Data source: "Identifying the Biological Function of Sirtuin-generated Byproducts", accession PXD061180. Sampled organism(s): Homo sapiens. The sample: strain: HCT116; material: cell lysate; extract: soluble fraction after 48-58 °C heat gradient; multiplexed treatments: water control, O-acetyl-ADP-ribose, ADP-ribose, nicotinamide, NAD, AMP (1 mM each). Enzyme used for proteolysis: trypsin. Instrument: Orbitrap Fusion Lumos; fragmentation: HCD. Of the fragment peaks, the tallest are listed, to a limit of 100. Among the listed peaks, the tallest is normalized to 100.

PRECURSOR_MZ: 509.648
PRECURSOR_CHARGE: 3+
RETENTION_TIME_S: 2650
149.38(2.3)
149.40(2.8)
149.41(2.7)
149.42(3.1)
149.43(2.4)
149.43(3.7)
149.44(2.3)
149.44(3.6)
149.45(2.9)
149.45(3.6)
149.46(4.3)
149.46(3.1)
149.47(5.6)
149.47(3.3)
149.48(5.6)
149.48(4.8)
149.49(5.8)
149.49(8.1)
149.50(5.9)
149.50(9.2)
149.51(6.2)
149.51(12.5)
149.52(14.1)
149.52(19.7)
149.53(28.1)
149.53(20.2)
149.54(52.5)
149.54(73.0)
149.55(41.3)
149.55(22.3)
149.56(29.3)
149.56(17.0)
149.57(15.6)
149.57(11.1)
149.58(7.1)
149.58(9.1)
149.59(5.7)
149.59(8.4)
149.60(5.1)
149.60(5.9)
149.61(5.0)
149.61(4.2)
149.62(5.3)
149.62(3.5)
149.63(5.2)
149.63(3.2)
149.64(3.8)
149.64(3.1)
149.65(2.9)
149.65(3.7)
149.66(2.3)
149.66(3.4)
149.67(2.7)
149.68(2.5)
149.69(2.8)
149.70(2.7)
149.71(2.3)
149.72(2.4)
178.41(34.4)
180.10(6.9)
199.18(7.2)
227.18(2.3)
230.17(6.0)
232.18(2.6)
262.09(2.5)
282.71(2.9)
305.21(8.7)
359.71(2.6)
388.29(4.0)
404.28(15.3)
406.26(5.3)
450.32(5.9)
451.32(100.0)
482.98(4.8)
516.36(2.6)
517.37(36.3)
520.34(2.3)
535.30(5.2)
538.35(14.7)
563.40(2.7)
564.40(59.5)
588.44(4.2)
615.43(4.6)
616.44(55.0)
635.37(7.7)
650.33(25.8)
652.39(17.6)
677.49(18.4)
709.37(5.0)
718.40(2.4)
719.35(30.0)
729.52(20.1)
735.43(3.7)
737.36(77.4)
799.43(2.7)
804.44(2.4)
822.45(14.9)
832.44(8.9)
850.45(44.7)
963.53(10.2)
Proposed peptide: (+304.21)-TEDSILLK(+304.21)
Match confidence: 99%
Elemental formula: C56[13C]14H121N11[15N]4O21
Calculated monoisotopic mass: 1525.9213 Da
Matched intensity: 34%
From protein: Isoform 2 of Protein Hook homolog 2 (HOOK2, Q96ED9-2)
Taxon: Homo sapiens
Order not shown by the fragments: none
Ions assigned: {"451.32": "y1", "737.36": "b4", "564.40": "y2", "850.45": "b5", "719.35": "b4-H2O", "650.33": "b3", "677.49": "y3", "822.45": "a5", "963.53": "b6", "832.44": "b5-H2O", "305.21": "whole tag", "406.26": "b1", "535.30": "b2", "709.37": "a4", "282.71": "y2(2+)"}